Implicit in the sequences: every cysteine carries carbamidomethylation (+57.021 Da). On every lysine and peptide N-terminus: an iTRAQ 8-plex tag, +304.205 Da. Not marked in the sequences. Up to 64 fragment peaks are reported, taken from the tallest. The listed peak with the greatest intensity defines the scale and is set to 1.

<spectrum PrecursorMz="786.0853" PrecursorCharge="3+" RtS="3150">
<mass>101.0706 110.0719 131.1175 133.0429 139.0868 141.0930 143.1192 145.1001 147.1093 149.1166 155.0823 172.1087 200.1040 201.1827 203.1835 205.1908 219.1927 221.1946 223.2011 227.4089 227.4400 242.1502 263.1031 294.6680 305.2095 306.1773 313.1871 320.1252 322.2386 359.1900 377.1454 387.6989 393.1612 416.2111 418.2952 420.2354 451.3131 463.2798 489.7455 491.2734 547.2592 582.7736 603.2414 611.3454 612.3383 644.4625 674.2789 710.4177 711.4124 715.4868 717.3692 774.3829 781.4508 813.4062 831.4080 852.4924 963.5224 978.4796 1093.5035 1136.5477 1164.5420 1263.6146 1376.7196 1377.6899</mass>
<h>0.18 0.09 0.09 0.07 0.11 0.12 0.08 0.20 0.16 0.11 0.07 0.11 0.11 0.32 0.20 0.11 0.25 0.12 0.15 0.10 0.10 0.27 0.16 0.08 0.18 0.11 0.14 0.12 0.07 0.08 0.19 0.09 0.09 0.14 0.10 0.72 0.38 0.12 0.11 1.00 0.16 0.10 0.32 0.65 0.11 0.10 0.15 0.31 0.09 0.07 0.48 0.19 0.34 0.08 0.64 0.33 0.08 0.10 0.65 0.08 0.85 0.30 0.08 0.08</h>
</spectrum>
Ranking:
1. DAPEGGFDAVLQAAVCK (prob. 99%)
Chemical formula: C89[13C]14H166N26[15N]2O32S | Calculated mass: 2355.2354 Da | Mass error: -0.6 ppm | Matched intensity: 69% | Backbone bonds with an ion: 14 of 16 | Neutral mass: 2355.234 Da
Fragment matches:
- 451.3131: y1+
- 611.3454: y2+
- 306.1773: y2++
- 710.4177: y3+
- 781.4508: y4+
- 852.4924: y5+
- 420.2354: b1+
- 491.2734: b2+
- 717.3692: b4+
- 774.3829: b5+
- 831.4080: b6+
- 978.4796: b7+
- 1093.5035: b8+
- 1164.5420: b9+
- 1263.6146: b10+
- 963.5224: y6-NH3+
- 813.4062: b6-H2O+
- 463.2798: a2+
- 1136.5477: a9+
- 172.1087: int(QA-CO)
- 200.1040: int(QA)
- 242.1502: int(LQ)
- 263.1031: int(FD)
- 313.1871: int(LQA)
- 320.1252: int(GFD)
- 377.1454: int(GGFD)
- 603.2414: int(PEGGFD)
- 101.0706: Imm-Q
- 133.0429: Imm-C(cam)
- 305.2095: cleaved tag

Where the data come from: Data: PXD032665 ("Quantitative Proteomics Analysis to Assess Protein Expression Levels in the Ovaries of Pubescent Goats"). Source organism: Capra hircus. Digestion: trypsin. Mass spectrometer: Q Exactive HF.